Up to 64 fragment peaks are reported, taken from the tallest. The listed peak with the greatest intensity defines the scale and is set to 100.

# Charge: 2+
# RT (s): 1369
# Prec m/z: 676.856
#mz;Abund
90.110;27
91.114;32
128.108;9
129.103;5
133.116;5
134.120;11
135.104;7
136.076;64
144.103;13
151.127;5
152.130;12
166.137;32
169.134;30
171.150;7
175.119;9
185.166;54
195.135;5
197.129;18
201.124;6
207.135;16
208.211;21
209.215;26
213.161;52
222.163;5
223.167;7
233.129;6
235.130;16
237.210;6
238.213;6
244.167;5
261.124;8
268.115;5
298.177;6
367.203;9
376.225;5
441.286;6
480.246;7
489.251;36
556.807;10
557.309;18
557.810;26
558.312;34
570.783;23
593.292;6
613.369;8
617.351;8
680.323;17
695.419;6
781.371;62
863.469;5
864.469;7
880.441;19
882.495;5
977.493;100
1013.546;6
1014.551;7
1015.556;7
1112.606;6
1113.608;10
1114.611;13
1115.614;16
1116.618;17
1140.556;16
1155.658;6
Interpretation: VLYPVTSSETTR, near certain, 99%
Elemental formula: C59H97N15O21 | Theoretical neutral mass: 1351.6983 Da | Share of listed intensity explained: 51% | Neutral mass: 1351.697 Da
Fragment ions: 136.076 (immonium Y) | 169.134 (int PV-CO) | 175.119 (y1) | 185.166 (a2) | 197.129 (int PV) | 201.124 (int VT) | 213.161 (b2) | 233.129 (int YP-CO) | 261.124 (int YP) | 298.177 (int PVT) | 376.225 (b3) | 480.246 (y9-H2O^2+) | 489.251 (y9^2+) | 570.783 (y10^2+) | 593.292 (y5) | 680.323 (y6) | 781.371 (y7) | 880.441 (y8) | 977.493 (y9) | 1140.556 (y10)

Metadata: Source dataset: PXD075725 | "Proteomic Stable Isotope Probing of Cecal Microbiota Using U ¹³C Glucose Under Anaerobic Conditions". Digestion protease: trypsin. Spectra were recorded on Orbitrap Fusion Lumos using HCD fragmentation.